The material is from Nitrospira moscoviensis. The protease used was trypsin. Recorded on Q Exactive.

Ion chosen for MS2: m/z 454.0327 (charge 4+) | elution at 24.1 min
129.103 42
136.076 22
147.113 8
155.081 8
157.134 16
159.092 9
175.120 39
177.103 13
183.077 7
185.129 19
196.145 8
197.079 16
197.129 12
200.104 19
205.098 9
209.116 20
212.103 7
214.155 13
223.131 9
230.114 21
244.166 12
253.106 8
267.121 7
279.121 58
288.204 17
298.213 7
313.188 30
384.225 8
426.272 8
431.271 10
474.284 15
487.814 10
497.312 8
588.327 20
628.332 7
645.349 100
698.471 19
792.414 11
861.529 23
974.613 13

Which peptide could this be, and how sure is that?
LAQLALTQLYGIRKPK 99%

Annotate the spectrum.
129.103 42 y1-H2O
136.076 22 imm(Y)
147.113 8 y1
155.081 8 unknown
157.134 16 a2
159.092 9 unknown
175.120 39 unknown
177.103 13 unknown
183.077 7 unknown
185.129 19 b2
196.145 8 unknown
197.079 16 unknown
197.129 12 unknown
200.104 19 unknown
205.098 9 unknown
209.116 20 unknown
212.103 7 unknown
214.155 13 unknown
223.131 9 unknown
230.114 21 unknown
244.166 12 y2
253.106 8 unknown
267.121 7 unknown
279.121 58 unknown
288.204 17 unknown
298.213 7 int. LAL
313.188 30 b3
384.225 8 int. AQLA
426.272 8 b4
431.271 10 y7 2+
474.284 15 unknown
487.814 10 y8 2+
497.312 8 b5
588.327 20 unknown
628.332 7 unknown
645.349 100 unknown
698.471 19 y6
792.414 11 unknown
861.529 23 y7
974.613 13 y8